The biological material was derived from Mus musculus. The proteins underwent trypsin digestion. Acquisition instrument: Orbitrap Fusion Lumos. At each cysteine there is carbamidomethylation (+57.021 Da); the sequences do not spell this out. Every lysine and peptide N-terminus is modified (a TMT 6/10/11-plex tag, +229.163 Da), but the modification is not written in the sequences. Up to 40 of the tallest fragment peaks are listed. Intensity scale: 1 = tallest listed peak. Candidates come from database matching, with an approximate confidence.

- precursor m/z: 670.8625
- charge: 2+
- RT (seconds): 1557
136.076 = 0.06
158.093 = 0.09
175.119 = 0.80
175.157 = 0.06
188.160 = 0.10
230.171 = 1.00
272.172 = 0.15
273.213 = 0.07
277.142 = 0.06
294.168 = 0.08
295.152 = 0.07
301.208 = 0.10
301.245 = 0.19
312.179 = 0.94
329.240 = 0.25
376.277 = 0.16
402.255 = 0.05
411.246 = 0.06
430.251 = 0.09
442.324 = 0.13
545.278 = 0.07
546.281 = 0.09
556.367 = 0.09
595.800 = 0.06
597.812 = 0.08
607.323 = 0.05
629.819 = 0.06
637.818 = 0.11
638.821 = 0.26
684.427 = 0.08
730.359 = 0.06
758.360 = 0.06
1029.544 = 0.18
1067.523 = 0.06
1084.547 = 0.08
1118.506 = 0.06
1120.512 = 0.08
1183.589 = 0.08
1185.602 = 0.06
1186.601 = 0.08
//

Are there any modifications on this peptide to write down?
No, none.

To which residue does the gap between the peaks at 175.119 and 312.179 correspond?
It works out to 137.060, which fits histidine (H) (residue mass 137.059).

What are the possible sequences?
VLNQTEDHR
Posterior probability: 0.99

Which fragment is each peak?
158.093 -> y1-NH3, 175.119 -> y1, 230.171 -> intact tag, 294.168 -> y2-H2O, 295.152 -> y2-NH3, 301.245 -> a1, 312.179 -> y2, 329.240 -> b1, 442.324 -> b2, 556.367 -> b3, 684.427 -> b4, 1029.544 -> b7

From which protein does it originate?
V-type proton ATPase 116 kDa subunit a 1 (Atp6v0a1, Q9Z1G4), residues 278 to 286.

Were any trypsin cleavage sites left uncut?
Missed cleavages: none.

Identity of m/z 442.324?
At m/z 442.324: b2, corresponding to the first 2 residues (VL), charge 1+.

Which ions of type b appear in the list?
b1, b2, b3, b4 and b7.